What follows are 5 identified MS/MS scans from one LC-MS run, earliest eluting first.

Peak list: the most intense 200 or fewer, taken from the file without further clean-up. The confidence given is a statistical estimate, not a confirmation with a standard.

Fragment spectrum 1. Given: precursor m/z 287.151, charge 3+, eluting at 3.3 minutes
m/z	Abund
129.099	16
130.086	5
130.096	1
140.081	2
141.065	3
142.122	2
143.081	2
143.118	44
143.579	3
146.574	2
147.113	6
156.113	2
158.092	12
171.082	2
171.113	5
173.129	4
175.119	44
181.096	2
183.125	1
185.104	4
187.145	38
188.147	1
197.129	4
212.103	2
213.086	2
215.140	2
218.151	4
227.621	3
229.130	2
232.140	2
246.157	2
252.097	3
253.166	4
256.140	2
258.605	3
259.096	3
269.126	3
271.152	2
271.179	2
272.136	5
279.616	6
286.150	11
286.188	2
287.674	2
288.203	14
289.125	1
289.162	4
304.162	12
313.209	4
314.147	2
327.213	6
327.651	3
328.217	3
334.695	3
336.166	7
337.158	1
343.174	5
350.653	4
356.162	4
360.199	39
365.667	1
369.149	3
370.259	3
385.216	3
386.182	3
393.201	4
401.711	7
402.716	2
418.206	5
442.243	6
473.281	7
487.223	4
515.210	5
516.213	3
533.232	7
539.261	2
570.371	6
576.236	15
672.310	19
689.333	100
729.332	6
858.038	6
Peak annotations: 175.119 (y1) | 304.162 (y2) | 418.206 (y3) | 533.232 (y4) | 689.333 (y5) | 401.711 (y6^2) | 171.113 (b2) | 327.213 (b3) | 442.243 (b4) | 158.092 (y1-NH3) | 286.150 (y2-H2O) | 143.579 (y2-H2O^2) | 258.605 (y4-NH3^2) | 672.310 (y5-NH3) | 336.166 (y5-H2O^2) | 393.201 (y6-NH3^2) | 539.261 (b5-NH3) | 143.118 (a2) | 272.136 (internal RD) | 385.216 (internal IRD) | 328.217 (b3 iso1)
Candidates, best first:
1) GIRDNER | 99%

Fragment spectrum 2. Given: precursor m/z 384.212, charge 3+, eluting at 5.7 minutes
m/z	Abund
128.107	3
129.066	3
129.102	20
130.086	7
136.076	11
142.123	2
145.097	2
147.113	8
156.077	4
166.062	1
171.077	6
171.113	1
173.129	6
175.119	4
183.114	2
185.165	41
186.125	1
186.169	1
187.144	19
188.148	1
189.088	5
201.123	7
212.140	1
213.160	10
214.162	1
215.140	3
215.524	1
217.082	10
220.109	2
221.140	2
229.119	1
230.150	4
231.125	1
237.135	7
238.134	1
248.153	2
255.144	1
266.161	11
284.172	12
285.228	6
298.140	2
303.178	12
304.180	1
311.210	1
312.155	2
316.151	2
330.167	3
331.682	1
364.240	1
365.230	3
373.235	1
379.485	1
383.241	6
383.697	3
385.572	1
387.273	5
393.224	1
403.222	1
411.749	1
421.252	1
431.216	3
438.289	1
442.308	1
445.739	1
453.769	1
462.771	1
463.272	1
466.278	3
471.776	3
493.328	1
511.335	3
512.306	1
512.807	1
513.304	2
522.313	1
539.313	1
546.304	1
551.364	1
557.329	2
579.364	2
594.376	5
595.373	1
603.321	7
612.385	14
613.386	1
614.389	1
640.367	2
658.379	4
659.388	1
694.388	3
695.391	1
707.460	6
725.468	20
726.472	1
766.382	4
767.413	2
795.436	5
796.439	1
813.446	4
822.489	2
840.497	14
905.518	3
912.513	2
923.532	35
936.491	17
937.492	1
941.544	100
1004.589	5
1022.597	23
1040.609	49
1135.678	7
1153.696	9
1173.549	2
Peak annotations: 175.119 (y1) | 303.178 (y2) | 546.304 (y4) | 603.321 (y5) | 766.382 (y6) | 936.491 (y8) | 215.140 (b2) | 187.144 (a2) | 136.076 (immonium Y) | 188.148 (a2 iso1) | 304.180 (y2 iso1) | 937.492 (y8 iso1)
Candidates, best first:
1) TLGLYGKDQR | 90%

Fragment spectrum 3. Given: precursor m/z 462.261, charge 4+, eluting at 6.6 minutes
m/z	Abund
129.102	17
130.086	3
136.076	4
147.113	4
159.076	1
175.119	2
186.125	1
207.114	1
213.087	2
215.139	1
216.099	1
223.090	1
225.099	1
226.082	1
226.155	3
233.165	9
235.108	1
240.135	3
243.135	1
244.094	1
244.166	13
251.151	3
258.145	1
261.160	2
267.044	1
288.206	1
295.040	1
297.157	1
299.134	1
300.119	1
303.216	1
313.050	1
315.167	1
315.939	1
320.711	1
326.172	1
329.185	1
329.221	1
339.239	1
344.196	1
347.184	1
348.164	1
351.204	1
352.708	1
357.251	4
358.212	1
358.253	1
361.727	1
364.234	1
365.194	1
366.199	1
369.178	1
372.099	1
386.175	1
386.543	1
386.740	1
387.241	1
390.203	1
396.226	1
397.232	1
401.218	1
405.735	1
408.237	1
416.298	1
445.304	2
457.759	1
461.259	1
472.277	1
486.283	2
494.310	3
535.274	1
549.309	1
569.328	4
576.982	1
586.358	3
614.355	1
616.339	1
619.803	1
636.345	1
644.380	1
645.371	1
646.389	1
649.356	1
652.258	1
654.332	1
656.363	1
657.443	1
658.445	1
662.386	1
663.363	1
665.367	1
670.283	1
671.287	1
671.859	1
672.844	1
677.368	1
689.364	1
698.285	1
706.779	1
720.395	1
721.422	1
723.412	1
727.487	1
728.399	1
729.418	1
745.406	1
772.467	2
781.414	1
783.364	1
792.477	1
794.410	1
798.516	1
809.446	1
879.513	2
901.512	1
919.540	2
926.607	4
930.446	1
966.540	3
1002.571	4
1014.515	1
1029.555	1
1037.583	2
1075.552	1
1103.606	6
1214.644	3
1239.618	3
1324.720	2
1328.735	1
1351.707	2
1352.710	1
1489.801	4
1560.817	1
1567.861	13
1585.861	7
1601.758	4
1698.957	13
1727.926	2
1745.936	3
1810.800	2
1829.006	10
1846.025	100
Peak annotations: 147.113 (y1) | 244.166 (y2) | 357.251 (y3) | 494.310 (y4) | 792.477 (y7) | 879.513 (y8) | 966.540 (y9) | 1037.583 (y10) | 1328.735 (y12) | 486.283 (y13^3) | 1585.861 (y14) | 1698.957 (y15) | 261.160 (b2) | 390.203 (b3) | 646.389 (b5) | 129.102 (y1-H2O) | 130.086 (y1-NH3) | 226.155 (y2-H2O) | 339.239 (y3-H2O) | 352.708 (y6-NH3^2) | 656.363 (y12-NH3^2) | 1567.861 (y14-H2O) | 396.226 (b6-H2O^2) | 233.165 (a2) | 457.759 (precursor-H2O^4) | 1846.025 (precursor) | 364.234 (internal LHL) | 365.194 (internal NLH) | 136.076 (immonium Y) | 358.253 (y3 iso1) | 366.199 (internal NLH iso1)
Candidates, best first:
1) FLEKKYASSANLHLPK | 99%
Further peaks fit a co-eluting peptide: VGKETVQTTEDQILKR/4 at m/z 462.01, with 175.119 (y1) | 303.216 (y2) | 416.298 (y3) | 614.355 (b6) | 657.443 (y5) | 772.467 (y6) | 901.512 (y7) | 1103.606 (y9) | 1560.817 (y13) | 1745.936 (y15)

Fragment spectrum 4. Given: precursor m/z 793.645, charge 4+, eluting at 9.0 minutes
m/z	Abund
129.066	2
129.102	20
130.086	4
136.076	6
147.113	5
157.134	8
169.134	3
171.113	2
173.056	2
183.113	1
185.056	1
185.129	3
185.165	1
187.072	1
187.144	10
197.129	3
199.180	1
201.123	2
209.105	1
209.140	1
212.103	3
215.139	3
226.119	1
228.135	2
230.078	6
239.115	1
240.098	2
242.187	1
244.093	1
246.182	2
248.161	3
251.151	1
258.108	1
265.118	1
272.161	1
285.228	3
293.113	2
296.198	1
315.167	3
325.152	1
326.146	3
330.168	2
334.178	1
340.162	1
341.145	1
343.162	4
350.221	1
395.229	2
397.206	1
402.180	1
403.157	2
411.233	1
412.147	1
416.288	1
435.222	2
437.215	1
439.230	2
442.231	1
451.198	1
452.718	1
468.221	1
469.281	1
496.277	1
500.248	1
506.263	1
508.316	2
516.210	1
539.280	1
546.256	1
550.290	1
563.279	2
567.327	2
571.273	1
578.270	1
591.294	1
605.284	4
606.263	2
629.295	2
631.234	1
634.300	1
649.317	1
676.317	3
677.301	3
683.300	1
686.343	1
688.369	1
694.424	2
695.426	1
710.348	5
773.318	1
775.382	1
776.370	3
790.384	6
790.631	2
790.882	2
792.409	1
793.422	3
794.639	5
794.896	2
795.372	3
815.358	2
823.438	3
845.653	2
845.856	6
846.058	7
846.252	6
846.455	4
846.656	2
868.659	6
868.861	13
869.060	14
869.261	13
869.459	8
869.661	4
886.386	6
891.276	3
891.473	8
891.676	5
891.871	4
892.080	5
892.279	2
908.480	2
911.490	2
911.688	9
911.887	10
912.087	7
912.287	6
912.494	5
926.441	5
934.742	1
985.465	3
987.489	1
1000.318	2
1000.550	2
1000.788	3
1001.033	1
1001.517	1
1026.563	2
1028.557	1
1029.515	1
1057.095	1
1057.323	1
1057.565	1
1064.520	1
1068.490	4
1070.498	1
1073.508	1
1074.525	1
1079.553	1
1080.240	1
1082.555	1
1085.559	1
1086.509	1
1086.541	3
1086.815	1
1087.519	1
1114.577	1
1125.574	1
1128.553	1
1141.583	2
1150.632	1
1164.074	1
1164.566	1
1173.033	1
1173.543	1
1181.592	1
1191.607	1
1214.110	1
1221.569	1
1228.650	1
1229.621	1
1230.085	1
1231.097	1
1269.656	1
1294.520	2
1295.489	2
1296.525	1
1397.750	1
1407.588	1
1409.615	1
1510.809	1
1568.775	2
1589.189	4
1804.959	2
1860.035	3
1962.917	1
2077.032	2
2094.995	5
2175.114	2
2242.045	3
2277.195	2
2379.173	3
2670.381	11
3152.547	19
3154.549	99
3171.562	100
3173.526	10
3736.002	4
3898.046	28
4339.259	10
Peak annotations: 147.113 (y1) | 248.161 (y2) | 395.229 (y3) | 508.316 (y4) | 694.424 (y6) | 1026.563 (y9) | 1141.583 (y10) | 1269.656 (y11) | 1397.750 (y12) | 1510.809 (y13) | 1860.035 (y16) | 1125.574 (y20^2) | 2379.173 (y21) | 397.206 (b7^2) | 1073.508 (b19^2) | 926.441 (b25^3) | 129.102 (y1-H2O) | 130.086 (y1-NH3) | 2175.114 (y19-H2O) | 1181.592 (y21-NH3^2) | 1231.097 (y22-NH3^2) | 239.115 (b2-H2O) | 240.098 (b2-NH3) | 340.162 (b3-H2O) | 341.145 (b3-NH3) | 468.221 (b4-H2O) | 605.284 (b5-H2O) | 606.263 (b5-NH3) | 676.317 (b6-H2O) | 677.301 (b6-NH3) | 775.382 (b7-H2O) | 776.370 (b7-NH3) | 452.718 (b8-H2O^2) | 1294.520 (b12-H2O) | 1295.489 (b12-NH3) | 1407.588 (b13-H2O) | 773.318 (b14-NH3^2) | 3171.562 (precursor) | 695.426 (y6 iso1)
Candidates, best first:
1) QQTQHAVEGDCDIHVLKQDGQFSVLFTK | 90%

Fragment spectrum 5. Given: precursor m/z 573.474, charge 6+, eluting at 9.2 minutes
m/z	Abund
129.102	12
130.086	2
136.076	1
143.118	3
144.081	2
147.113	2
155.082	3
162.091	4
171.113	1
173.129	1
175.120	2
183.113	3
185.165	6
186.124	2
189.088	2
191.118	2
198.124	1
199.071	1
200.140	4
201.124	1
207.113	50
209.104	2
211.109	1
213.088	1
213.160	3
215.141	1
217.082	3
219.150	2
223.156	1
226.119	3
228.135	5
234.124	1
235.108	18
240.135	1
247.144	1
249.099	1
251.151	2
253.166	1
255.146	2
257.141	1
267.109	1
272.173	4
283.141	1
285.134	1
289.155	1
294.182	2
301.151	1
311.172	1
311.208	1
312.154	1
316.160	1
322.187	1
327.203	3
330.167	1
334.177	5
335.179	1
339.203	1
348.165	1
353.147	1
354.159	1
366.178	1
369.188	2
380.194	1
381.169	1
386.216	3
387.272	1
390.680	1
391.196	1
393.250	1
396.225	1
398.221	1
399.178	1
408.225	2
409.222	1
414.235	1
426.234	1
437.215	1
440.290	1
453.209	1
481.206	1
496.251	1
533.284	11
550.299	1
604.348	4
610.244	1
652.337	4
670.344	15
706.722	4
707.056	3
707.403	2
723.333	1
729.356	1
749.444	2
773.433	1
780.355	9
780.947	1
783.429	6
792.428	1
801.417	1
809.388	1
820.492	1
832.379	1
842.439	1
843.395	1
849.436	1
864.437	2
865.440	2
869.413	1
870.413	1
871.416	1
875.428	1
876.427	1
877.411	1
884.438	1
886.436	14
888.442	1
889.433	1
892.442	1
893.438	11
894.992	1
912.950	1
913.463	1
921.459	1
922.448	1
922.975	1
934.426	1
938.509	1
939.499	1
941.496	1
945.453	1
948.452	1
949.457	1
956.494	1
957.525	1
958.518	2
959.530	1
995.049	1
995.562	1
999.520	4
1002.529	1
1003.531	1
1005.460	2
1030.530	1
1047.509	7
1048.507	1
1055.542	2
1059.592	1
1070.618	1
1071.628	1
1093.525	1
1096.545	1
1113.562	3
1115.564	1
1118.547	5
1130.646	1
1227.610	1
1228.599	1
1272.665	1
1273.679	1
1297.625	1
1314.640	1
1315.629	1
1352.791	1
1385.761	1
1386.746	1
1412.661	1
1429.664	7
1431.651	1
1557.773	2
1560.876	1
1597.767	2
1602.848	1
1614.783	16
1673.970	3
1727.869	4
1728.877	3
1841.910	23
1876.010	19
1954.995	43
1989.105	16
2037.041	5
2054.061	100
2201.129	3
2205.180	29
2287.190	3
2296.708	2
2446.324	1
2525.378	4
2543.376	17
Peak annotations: 147.113 (y1) | 294.182 (y2) | 408.225 (y3) | 604.348 (y5) | 1352.791 (y11) | 1560.876 (y13) | 780.947 (y13^2) | 1673.970 (y14) | 894.992 (y15^2) | 1876.010 (y16) | 938.509 (y16^2) | 1989.105 (y17) | 995.049 (y17^2) | 706.722 (y18^3) | 2205.180 (y19) | 773.433 (y20^3) | 2446.324 (y22) | 2543.376 (y23) | 171.113 (b2) | 437.215 (b4) | 550.299 (b5) | 780.355 (b7) | 390.680 (b7^2) | 893.438 (b8) | 1047.509 (b10) | 1118.547 (b11) | 129.102 (y1-H2O) | 130.086 (y1-NH3) | 391.196 (y3-NH3) | 801.417 (y7-NH3) | 957.525 (y8-NH3) | 2525.378 (y23-H2O) | 875.428 (b8-H2O) | 143.118 (a2) | 409.222 (a4) | 865.440 (a8) | 226.119 (internal PGA) | 311.172 (internal PVN) | 312.154 (internal VDP) | 322.187 (internal LHA) | 330.167 (internal LSE) | 339.203 (internal LPGA) | 348.165 (internal VEH-H2O) | 366.178 (internal VEH) | 380.194 (internal EHL) | 426.234 (internal PGALS) | 453.209 (internal SDLH) | 481.206 (internal HLDD) | 707.056 (y18^3 iso1) | 876.427 (b8-H2O iso1) | 1048.507 (b10 iso1)
Candidates, best first:
1) AVEHLDDLPGALSELSDLHAHKLRVDPVNFK | 99%
Further peaks fit a co-eluting peptide: SFVLNLGKDSNNLCLHFNPR/4 at m/z 572.80, with 175.120 (y1) | 235.108 (b2) | 272.173 (y2) | 334.177 (b3) | 386.216 (y3) | 533.284 (y4) | 670.344 (y5) | 783.429 (y6) | 886.436 (y7) | 999.520 (y8) | 1113.562 (y9) | 1227.610 (y10) | 1314.640 (y11) | 1429.664 (y12) | 1614.783 (y14) | 1727.869 (y15) | 1841.910 (y16) | 1954.995 (y17) | 2054.061 (y18) | 2201.129 (y19)

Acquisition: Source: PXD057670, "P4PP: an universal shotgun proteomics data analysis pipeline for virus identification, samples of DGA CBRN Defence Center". A shotgun proteomics data analysis pipeline and database were developed to identify human-infectious virus species from proteomic data. For evaluation, supernatants of Vero cell cultures infected with three Togaviridae (Rio Negro, Sindbis and Pixuna virus) and a negative sample were analysed. Sample details: strain: Vero; material: cell culture supernatant; extract: SP3 bead-based trypsin digest. Protease used: trypsin. Data were collected on Q Exactive.